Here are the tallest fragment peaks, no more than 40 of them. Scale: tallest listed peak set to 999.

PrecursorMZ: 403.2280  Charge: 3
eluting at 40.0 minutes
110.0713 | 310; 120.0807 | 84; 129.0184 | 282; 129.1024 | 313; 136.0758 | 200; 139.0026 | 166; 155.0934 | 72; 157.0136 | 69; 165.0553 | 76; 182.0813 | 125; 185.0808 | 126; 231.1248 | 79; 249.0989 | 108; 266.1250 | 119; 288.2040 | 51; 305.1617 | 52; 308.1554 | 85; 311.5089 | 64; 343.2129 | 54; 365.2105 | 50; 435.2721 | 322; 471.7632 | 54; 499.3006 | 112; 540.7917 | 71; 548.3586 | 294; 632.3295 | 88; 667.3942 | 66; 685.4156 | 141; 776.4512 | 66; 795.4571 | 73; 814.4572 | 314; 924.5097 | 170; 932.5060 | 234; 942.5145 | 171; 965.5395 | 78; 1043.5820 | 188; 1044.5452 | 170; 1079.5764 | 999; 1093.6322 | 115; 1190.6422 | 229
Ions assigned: y3 435.27, y4 548.36, y5 685.42, y5^2 343.21, y6 814.46, y7 942.51, y7^2 471.76, y8 1079.58, y2-17 305.16, y7-18 924.51, internal HQ 266.13, imm H 110.07, imm F 120.08
Suggested sequence: KHQEHILRF
Match probability: 0.99
Mods: none
Chemical formula: C55H86N18O13
Calculated mass: 1206.6622 Da
Mass error: -0.0 ppm
Explained intensity: 48%
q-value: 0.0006
Protein match: Transcription intermediary factor 1-beta (TRIM28, Q13263)
Order not shown by the fragments: L7-F9

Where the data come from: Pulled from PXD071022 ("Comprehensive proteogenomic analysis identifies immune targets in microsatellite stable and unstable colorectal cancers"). organism=Homo sapiens. Sample details: material: primary tumor tissue (colon); clinical group: colorectal adenocarcinoma; extract: HLA class I peptides (W6/32 immunoprecipitation). Take into account that no protease digestion was applied to these peptides. What were the spectra measured on? Orbitrap Ascend.